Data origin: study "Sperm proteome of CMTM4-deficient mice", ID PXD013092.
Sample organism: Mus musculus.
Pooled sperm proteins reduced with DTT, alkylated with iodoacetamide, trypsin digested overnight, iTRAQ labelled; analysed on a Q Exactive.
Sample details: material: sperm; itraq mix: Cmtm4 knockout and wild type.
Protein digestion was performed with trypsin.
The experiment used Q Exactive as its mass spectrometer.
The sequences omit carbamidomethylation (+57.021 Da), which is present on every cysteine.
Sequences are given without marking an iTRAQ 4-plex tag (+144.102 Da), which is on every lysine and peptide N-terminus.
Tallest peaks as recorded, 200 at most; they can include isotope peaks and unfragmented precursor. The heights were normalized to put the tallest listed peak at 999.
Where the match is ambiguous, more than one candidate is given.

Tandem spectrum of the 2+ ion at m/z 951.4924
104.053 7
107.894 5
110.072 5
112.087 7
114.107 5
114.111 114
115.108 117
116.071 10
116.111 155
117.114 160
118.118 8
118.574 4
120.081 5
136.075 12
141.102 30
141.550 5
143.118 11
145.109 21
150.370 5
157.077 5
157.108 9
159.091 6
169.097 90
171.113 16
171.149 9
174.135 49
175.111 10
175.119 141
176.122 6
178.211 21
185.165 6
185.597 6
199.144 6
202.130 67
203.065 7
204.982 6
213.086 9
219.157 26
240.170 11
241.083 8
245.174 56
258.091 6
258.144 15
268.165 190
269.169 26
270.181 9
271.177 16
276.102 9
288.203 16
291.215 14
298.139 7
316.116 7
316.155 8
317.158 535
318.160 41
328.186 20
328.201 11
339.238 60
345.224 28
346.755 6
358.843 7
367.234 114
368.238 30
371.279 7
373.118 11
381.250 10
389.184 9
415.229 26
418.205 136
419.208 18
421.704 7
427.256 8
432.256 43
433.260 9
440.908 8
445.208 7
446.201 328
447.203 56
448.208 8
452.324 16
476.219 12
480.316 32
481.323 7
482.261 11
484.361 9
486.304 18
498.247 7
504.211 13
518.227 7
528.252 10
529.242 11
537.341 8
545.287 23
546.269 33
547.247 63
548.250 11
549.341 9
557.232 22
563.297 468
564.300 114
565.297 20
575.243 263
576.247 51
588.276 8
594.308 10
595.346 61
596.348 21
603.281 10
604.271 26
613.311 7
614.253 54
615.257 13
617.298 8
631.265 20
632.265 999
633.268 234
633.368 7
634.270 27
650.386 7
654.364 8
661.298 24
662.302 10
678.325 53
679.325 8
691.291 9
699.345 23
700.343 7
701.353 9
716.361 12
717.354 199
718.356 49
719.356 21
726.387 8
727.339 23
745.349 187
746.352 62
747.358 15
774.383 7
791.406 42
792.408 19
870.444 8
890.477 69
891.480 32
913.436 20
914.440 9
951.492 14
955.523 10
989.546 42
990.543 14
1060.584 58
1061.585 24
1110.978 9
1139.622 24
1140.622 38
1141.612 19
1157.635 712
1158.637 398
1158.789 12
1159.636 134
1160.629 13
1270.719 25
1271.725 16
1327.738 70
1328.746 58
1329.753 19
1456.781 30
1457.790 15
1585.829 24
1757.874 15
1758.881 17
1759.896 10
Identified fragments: 175.119: y(1)+ +R; 288.203: y(2)+ +L; 345.224: y(3)+ +G; 432.256: y(4)+ +S; 563.297: y(5)+ +M; 678.325: y(6)+ +D; 791.406: y(7)+ +I; 890.477: y(8)+ +V; 989.546: y(9)+ +V; 1060.584: y(10)+ +A; 1157.635: y(11)+ +P; 1270.719: y(12)+ +I; 1327.738: y(13)+ +G; 1456.781: y(14)+ +E; 1585.829: y(15)+ +E; 202.130: b(1)+ +G; 317.158: b(2)+ +D; 446.201: b(3)+ +E; 575.243: b(4)+ +E; 632.265: b(5)+ +G; 745.349: b(6)+ +I; 913.436: b(8)+ +PA; 157.108: y(1)-H2O+; 271.177: y(2)-NH3+; 328.201: y(3)-NH3+; 415.229: y(4)-NH3+; 545.287: y(5)-H2O+; 546.269: y(5)-NH3+; 661.298: y(6)-NH3+; 774.383: y(7)-NH3+; 1139.622: y(11)-H2O+; 557.232: b(4)-H2O+; 614.253: b(5)-H2O+; 727.339: b(6)-H2O+; 174.135: a(1)+; 418.205: a(3)+; 547.247: a(4)+; 604.271: a(5)+; 717.354: a(6)+; 951.492: prec++; 141.102: int PA-CO; 143.118: int GI-CO; 169.097: int PA; 171.113: int GI; 171.149: int VV-CO; 199.144: int VV; 258.091: int MSG-H2O; 258.144: int SGL; 268.165: int GIP; 270.181: int AVV; 276.102: int MSG; 316.116: int EEG; 328.186: int VID; 367.234: int PAVV; 381.250: int IPAV; 389.184: int MSGL; 427.256: int VVID; 480.316: int PAVVI; 595.346: int PAVVID; 104.053: Imm-M; 112.087: Imm-R-NH3; 145.109: intact tag; 114.107: tag reporter; 114.111: tag reporter; 115.108: tag reporter; 116.111: tag reporter; 117.114: tag reporter; 118.118: tag reporter isotope; 176.122: y(1)+ isotope; 269.169: int GIP isotope; 318.160: b(2)+ isotope; 368.238: int PAVV isotope; 419.208: a(3)+ isotope; 433.260: y(4)+ isotope; 447.203: b(3)+ isotope; 448.208: b(3)+ 2nd isotope; 481.323: int PAVVI isotope; 548.250: a(4)+ isotope; 564.300: y(5)+ isotope; 576.247: b(4)+ isotope; 596.348: int PAVVID isotope; 615.257: b(5)-H2O+ isotope; 633.268: b(5)+ isotope; 634.270: b(5)+ 2nd isotope; 662.302: y(6)-NH3+ isotope; 679.325: y(6)+ isotope; 718.356: a(6)+ isotope; 719.356: a(6)+ 2nd isotope; 746.352: b(6)+ isotope; 747.358: b(6)+ 2nd isotope; 792.408: y(7)+ isotope; 891.480: y(8)+ isotope; 914.440: b(8)+ isotope; 990.543: y(9)+ isotope; 1061.585: y(10)+ isotope; 1158.637: y(11)+ isotope; 1159.636: y(11)+ 2nd isotope; 1271.725: y(12)+ isotope; 1328.746: y(13)+ isotope; 1329.753: y(13)+ 2nd isotope; 1457.790: y(14)+ isotope
Peptide call: GDEEGIPAVVIDMSGLR (prob. 0.99)
Formula: C78[13C]3H136N21[15N]O28S | Precursor error: +0.9 ppm | Taxon: Mus musculus | Residues whose order the peaks leave open: none